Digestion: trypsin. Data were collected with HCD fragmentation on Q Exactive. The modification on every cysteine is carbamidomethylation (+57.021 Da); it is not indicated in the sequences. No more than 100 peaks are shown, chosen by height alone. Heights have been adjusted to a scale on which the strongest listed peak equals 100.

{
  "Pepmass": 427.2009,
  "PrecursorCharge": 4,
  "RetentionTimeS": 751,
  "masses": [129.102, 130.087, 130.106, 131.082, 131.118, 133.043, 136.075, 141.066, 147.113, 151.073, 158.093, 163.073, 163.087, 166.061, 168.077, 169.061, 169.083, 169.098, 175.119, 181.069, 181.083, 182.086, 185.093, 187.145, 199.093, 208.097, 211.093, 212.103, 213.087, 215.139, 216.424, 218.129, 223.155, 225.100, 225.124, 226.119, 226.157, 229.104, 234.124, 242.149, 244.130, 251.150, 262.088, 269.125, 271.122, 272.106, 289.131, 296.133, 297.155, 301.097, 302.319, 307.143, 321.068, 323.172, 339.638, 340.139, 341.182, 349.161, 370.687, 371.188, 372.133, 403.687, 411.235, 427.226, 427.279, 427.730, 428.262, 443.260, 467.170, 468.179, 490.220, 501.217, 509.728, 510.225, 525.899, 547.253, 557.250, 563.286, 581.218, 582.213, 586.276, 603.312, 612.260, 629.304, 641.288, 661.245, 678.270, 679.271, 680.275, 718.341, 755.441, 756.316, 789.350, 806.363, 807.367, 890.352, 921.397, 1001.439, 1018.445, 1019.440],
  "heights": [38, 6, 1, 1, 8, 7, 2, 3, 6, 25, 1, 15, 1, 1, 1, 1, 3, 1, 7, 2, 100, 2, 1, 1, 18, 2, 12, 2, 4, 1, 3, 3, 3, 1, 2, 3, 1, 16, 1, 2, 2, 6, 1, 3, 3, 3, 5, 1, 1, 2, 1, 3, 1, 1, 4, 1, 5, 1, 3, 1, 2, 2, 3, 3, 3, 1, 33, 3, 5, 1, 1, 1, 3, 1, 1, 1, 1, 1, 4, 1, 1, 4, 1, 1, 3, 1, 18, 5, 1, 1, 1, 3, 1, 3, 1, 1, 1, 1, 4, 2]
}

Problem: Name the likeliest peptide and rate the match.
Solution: LQGTCKPDKPNCCK
Conf.: confident, 99%

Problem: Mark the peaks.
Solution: 129.10: y1-H2O, 130.09: y1-NH3, 130.11: y1-H2O isotope, 133.04: Imm-C(cam), 147.11: y1, 225.12: b2-NH3, 242.15: b2, 289.13: y2-H2O, 307.14: y2, 339.64: y5++, 340.14: y5++ isotope, 403.69: y6++, 467.17: y3, 501.22: y8-NH3++, 509.73: y8++, 510.23: y8++ isotope, 563.29: b10++, 581.22: y4, 661.25: y5-NH3, 678.27: y5, 679.27: y5 isotope, 680.28: y5 2nd isotope, 806.36: y6, 807.37: y6 isotope, 921.40: y7, 1018.45: y8, 1019.44: y8 isotope

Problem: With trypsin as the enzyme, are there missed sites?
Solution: The peptide contains none.

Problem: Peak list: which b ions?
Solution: b2 and b10.